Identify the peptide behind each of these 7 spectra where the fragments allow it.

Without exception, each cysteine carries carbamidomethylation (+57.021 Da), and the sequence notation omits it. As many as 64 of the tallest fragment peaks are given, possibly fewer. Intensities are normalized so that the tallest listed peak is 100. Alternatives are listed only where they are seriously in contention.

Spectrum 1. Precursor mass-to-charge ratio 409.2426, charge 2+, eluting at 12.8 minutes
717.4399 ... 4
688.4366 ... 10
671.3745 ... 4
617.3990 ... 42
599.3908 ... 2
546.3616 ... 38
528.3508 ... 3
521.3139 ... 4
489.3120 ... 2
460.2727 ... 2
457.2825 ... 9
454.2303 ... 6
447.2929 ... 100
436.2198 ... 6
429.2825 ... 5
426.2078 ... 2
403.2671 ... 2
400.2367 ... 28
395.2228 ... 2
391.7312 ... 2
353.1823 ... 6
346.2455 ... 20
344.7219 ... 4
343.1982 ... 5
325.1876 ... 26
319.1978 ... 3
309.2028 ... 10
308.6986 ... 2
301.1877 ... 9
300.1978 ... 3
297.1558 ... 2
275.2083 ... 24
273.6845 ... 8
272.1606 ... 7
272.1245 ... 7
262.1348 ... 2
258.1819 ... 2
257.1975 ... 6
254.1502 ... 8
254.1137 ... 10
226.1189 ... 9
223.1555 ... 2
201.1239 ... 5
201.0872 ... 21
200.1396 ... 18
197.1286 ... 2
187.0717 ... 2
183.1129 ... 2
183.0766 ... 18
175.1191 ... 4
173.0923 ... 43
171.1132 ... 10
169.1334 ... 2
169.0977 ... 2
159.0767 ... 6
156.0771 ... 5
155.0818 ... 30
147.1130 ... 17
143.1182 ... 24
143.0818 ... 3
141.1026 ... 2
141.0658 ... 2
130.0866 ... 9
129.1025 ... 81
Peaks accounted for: 147.1130 is y1 +K, 275.2083 is y2 +K, 346.2455 is y3 +A, 447.2929 is y4 +T, 546.3616 is y5 +V, 273.6845 is y5 2+, 617.3990 is y6 +A, 309.2028 is y6 2+, 688.4366 is y7 +A, 344.7219 is y7 2+, 201.0872 is b2 +EA, 272.1245 is b3 +A, 671.3745 is b7, 129.1025 is y1-H2O, 130.0866 is y1-NH3, 257.1975 is y2-H2O, 258.1819 is y2-NH3, 429.2825 is y4-H2O, 528.3508 is y5-H2O, 599.3908 is y6-H2O, 300.1978 is y6-H2O 2+, 183.0766 is b2-H2O, 254.1137 is b3-H2O, 353.1823 is b4-H2O, 454.2303 is b5-H2O, 173.0923 is a2, 400.2367 is prec-H2O 2+, 143.0818 is AA internal, 143.1182 is AV-CO internal, 171.1132 is AV internal, 183.1129 is VT-H2O internal, 200.1396 is AK internal, 201.1239 is VT internal, 254.1502 is AVT-H2O internal, 272.1606 is AVT internal, 301.1877 is TAK internal, 343.1982 is AAVT internal
Top candidate: EAAVTAKK - 99%
Molecular formula: C35H64N10O12
Theoretical neutral mass: 816.4705 Da

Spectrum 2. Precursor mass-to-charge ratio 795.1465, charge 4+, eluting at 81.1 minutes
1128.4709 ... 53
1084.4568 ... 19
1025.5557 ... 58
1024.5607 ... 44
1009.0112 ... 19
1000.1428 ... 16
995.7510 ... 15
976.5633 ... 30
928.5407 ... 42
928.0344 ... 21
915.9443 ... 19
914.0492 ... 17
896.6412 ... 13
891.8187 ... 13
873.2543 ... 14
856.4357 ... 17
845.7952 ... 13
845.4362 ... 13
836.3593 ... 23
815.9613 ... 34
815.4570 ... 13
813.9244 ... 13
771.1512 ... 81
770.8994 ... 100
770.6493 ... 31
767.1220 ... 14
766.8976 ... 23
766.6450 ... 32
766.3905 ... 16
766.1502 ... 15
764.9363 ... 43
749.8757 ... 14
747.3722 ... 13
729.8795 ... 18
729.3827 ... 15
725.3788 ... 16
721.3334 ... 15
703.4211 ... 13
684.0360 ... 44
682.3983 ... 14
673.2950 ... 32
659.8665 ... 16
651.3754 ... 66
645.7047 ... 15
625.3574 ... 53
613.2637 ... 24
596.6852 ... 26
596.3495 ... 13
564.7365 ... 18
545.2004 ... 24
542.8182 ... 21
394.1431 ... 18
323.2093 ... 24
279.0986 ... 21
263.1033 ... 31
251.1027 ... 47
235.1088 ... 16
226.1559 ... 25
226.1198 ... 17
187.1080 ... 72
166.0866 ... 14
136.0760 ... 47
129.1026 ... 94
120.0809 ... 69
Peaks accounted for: 166.0866 is y1 +F, 1024.5607 is y8, 625.3574 is y10 2+ +PK, 813.9244 is y13 2+ +PLS[+79.9663], 1025.5557 is y17 2+, 684.0360 is y17 3+, 766.3905 is y24 4+, 279.0986 is b2 +DY, 545.2004 is b4 +EH, 673.2950 is b5 +K, 836.3593 is b6 +Y, 1128.4709 is b8 +YE, 564.7365 is b8 2+, 613.2637 is b9 2+ +P, 659.8665 is y11-H3PO4 2+, 764.9363 is y13-H3PO4 2+, 815.4570 is y14-H3PO4 2+, 928.0344 is y16-H3PO4 2+, 976.5633 is y17-H3PO4 2+, 915.9443 is b15-H3PO4 2+, 251.1027 is a2, 770.6493 is prec-H3PO4 4+, 226.1559 is PK internal, 323.2093 is PPK internal, 120.0809 is imm(F), 136.0760 is imm(Y), 766.6450 is y24 4+ isotope, 766.8976 is y24 4+ 2nd isotope, 770.8994 is prec-H3PO4 4+ isotope, 771.1512 is prec-H3PO4 4+ 2nd isotope, 928.5407 is y16-H3PO4 2+ isotope
Top candidate: DYEHKYYEPPKTPLS[+79.9663]PKFNARELKF - 90%
Molecular formula: C146H214N35O43P
Theoretical neutral mass: 3176.5372 Da

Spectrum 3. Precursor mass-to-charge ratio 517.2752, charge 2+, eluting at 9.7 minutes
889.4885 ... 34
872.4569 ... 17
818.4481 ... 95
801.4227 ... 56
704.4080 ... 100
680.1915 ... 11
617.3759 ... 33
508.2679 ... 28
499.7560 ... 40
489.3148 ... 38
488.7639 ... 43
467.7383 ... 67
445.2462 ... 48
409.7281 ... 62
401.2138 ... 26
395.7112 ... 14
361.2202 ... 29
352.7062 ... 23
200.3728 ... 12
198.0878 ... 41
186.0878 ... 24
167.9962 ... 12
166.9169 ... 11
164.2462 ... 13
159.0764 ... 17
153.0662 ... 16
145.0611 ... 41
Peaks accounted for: 361.2202 is y3 +RSV, 489.3148 is y4 +K, 617.3759 is y5 +Q, 704.4080 is y6 +S, 352.7062 is y6 2+, 818.4481 is y7 +N, 409.7281 is y7 2+, 889.4885 is y8 +A, 445.2462 is y8 2+, 488.7639 is y9 2+ +S, 145.0611 is b2 +GS, 801.4227 is y7-NH3, 401.2138 is y7-NH3 2+, 872.4569 is y8-NH3, 198.0878 is b3-H2O, 508.2679 is prec-H2O 2+, 159.0764 is SA internal, 186.0878 is AN internal
Top candidate: GSANSQKRSV - 99%
Molecular formula: C40H72N16O16
Theoretical neutral mass: 1032.5312 Da

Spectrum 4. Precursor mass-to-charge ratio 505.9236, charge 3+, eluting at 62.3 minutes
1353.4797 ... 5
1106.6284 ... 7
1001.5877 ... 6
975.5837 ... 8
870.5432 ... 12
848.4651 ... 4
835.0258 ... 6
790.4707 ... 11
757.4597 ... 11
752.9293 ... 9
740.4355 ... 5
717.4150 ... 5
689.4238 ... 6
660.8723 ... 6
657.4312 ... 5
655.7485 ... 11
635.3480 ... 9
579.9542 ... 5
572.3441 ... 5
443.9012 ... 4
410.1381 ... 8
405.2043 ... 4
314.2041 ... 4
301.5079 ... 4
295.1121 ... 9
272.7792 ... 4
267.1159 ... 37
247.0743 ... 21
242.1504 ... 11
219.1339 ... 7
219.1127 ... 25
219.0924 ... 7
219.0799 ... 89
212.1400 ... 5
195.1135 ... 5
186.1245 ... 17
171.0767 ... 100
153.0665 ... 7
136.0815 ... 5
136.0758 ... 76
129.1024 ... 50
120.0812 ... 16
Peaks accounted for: 219.1339 is y2 +LS, 689.4238 is y6, 790.4707 is y7 +T, 975.5837 is y9 +GK, 1106.6284 is y10 +M, 635.3480 is y11 2+ +Y, 247.0743 is b2 +DM, 410.1381 is b3 +Y, 219.0799 is a2, 136.0758 is imm(Y)
Top candidate: DMYMGKTTKLQLS - 95%
Molecular formula: C65H110N16O21S2
Theoretical neutral mass: 1514.7473 Da

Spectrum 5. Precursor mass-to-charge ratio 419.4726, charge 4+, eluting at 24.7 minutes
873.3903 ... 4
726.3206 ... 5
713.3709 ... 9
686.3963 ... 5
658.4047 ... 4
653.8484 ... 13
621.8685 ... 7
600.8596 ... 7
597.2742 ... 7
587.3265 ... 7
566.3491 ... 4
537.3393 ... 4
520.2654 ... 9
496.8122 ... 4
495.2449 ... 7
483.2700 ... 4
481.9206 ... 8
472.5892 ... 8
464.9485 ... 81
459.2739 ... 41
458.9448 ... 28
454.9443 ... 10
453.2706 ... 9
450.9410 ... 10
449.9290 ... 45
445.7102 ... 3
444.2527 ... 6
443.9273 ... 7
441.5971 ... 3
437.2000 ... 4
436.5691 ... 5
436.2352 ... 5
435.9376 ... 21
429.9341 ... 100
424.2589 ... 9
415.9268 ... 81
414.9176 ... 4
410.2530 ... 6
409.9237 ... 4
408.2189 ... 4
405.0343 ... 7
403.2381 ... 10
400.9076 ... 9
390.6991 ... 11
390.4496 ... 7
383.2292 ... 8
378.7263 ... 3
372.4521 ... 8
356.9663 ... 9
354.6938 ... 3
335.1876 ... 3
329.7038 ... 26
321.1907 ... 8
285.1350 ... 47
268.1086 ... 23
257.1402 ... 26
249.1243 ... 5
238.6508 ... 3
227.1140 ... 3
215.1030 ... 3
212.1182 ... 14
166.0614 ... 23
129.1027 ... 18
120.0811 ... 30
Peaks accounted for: 713.3709 is y6, 495.2449 is y8 2+ +FE, 587.3265 is b5, 686.3963 is b6 +V, 653.8484 is b11 2+, 436.2352 is b11 3+, 481.9206 is b12 3+ +H, 215.1030 is y2-NH3, 227.1140 is b2-NH3, 335.1876 is b6-NH3 2+, 658.4047 is a6, 120.0811 is imm(F), 436.5691 is b11 3+ isotope
Top candidate: SRKSQVFESTRHNV - 85%
Molecular formula: C70H115N25O23
Theoretical neutral mass: 1673.8598 Da

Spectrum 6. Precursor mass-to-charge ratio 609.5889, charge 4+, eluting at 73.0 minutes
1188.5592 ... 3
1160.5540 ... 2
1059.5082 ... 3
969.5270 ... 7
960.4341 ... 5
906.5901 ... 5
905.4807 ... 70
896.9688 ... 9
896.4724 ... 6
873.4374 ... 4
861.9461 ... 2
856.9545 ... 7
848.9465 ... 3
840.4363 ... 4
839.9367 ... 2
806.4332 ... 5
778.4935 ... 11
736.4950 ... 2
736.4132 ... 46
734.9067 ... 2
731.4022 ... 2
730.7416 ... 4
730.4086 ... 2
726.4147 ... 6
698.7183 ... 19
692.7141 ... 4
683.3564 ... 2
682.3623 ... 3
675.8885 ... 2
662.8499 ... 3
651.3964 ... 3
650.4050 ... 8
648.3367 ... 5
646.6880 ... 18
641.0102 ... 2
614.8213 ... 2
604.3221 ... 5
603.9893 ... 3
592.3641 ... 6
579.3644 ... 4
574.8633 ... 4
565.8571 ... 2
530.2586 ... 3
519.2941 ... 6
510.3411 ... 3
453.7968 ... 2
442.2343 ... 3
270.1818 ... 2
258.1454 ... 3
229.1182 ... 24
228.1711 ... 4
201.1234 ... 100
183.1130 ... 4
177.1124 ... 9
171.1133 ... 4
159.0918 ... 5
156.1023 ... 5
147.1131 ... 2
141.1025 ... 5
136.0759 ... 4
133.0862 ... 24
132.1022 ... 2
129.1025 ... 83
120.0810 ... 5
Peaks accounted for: 132.1022 is y1 +L, 579.3644 is y4 +YRK, 650.4050 is y5 +A, 778.4935 is y6 +K, 906.5901 is y7 +K, 453.7968 is y7 2+, 510.3411 is y8 2+ +L, 574.8633 is y9 2+ +E, 675.8885 is y11 2+ +SD, 726.4147 is y12 2+ +T, 806.4332 is y13 2+ +C, 856.9545 is y14 2+ +T, 905.4807 is y15 2+ +P, 603.9893 is y15 3+, 969.5270 is y16 2+ +K, 646.6880 is y16 3+, 698.7183 is y18 3+ +GV, 736.4132 is y19 3+ +L, 229.1182 is b2 +DI, 565.8571 is y9-H2O 2+, 896.4724 is y15-H2O 2+, 896.9688 is y15-NH3 2+, 201.1234 is a2, 171.1133 is LG internal, 228.1711 is VK internal, 270.1818 is LGV internal, 136.0759 is imm(Y), 604.3221 is y15 3+ isotope
Top candidate: DILGVKPTCTSDELKKAYRKL - 99%
Molecular formula: C107H183N29O33S
Theoretical neutral mass: 2434.3254 Da

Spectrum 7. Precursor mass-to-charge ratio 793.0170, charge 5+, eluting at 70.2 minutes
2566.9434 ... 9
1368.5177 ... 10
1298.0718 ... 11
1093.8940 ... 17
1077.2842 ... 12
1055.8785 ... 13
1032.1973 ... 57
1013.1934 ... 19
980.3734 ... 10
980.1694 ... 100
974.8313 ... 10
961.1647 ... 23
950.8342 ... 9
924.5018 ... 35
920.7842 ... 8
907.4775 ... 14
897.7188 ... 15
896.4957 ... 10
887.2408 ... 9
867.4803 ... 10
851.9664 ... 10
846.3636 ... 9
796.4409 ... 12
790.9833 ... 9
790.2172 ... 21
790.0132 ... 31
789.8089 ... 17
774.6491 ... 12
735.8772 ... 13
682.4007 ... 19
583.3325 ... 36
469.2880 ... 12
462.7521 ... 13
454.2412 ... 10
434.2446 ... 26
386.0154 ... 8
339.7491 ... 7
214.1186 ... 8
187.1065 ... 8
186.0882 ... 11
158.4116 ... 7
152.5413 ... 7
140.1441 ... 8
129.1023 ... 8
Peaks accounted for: 961.1647 is y26 3+, 980.1694 is y27 3+ +G, 1013.1934 is y28 3+ +V, 1032.1973 is y29 3+ +G, 1055.8785 is y30 3+ +A, 1093.8940 is y31 3+ +N, 469.2880 is b5, 583.3325 is b6 +N, 682.4007 is b7 +V, 796.4409 is b8 +N, 867.4803 is b9 +A, 434.2446 is b9 2+, 924.5018 is b10 +G, 462.7521 is b10 2+, 907.4775 is b10-NH3, 454.2412 is b10-NH3 2+, 186.0882 is NA internal, 214.1186 is VN internal
Top candidate: RGVGVNVNAGVGGGGWGEEEERKPRPIGTERAWKLTAA - 60%

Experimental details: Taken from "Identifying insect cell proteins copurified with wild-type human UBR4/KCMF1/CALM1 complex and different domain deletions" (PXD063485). The sample was prepared from Trichoplusia ni. The sample: strain: High Five cells; material: purified recombinant human UBR4/KCMF1/CALM1 complex with copurified insect proteins; extract: HisTrap affinity and size-exclusion purification. Proteolytic enzyme: Asp-N. Instrument = Orbitrap Exploris 480; fragmentation = HCD.